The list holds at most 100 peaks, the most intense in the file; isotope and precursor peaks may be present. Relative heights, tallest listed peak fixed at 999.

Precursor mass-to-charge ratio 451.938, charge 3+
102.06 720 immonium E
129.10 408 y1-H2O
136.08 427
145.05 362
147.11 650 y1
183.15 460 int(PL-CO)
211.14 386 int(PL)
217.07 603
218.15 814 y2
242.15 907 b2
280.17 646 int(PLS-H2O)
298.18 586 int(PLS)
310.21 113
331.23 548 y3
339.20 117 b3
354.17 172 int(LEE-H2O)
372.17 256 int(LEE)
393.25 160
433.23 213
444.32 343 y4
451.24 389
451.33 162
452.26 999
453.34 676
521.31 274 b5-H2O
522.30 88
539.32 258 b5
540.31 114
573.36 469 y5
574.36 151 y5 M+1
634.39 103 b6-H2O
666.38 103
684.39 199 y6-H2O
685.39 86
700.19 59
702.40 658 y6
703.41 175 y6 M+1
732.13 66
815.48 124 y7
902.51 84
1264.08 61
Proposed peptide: IQPLSLEELLAK - 0.99
PTMs: none
Formula: C62H108N14O19
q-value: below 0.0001
Taxon: Mus musculus
Observed mass: 1352.792 Da

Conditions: The sample analysed here came from Mus musculus. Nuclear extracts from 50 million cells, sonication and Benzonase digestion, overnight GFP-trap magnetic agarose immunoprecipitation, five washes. Conditions of this sample: material: nuclear extract; extract: GFP-trap immunoprecipitate. Protein cleavage by trypsin. Mass spectrometer Q Exactive HF-X, fragmentation HCD.